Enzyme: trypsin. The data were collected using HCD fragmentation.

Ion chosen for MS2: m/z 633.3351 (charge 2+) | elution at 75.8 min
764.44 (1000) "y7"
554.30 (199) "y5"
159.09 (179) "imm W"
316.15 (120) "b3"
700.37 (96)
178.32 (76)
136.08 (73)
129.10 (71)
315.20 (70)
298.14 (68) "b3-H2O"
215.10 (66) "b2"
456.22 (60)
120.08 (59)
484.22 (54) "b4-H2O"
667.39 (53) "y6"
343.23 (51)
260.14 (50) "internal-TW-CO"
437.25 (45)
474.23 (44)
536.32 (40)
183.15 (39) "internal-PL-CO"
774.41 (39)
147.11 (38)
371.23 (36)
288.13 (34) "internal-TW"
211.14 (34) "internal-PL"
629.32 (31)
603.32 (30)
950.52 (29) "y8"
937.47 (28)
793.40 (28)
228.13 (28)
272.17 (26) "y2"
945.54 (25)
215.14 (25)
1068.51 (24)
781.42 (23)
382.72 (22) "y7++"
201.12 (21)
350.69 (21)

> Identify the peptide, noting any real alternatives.
VDTWPLPANPR
Estimated confidence: 99%